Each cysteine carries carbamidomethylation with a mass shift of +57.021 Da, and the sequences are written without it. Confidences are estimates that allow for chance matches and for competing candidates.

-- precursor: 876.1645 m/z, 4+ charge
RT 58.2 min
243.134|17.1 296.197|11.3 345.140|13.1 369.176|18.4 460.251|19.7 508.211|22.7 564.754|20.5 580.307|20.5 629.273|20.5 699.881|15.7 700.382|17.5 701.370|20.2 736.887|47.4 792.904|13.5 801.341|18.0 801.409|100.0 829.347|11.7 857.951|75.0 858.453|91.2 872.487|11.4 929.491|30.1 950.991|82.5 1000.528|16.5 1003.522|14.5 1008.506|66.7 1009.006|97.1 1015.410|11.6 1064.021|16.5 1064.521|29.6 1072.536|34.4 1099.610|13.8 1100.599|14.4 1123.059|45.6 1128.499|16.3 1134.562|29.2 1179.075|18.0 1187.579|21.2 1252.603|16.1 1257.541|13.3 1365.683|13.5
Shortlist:
  SDM[Oxidation]KHDVDALETQDWLEALESVVREEGVER (confidence 90%)
Modified residues: oxidation on M3
Chemical formula: C147H233N41O56S
Calculated mass: 3500.6366 Da
Mass error: -2.2 ppm
Matched intensity: 80%
Cleavages seen: 13 of 29
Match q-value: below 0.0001
Observed mass: 3500.629 Da
Assignments:
y4	460.25
y10++	580.31
y12++	701.37
y13++	736.89
y14++	801.41
y15++	857.95
y16++	950.99
y17++	1008.51
y18++	1072.54
y19++	1123.06
y20++	1187.58
b7	829.35
b9	1015.41
b9++	508.21
b10	1128.50
b10++	564.75
b11	1257.54
b11++	629.27
b14++	801.34
y18-NH3++	1064.02
y20-NH3++	1179.08
int(LE)	243.13
int(TQD)	345.14
y15++ isotope	858.45
y17++ isotope	1009.01
y18-NH3++ isotope	1064.52

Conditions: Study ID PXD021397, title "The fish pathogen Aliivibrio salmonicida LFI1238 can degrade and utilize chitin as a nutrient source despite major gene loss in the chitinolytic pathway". Species of origin: Aliivibrio salmonicida LFI1238. The sample: strain: LFI1238; medium: minimal medium with 1% beta-chitin as sole carbon source; time: mid-exponential phase. Cleavage enzyme: trypsin. Instrument: Q Exactive (fragmentation by HCD).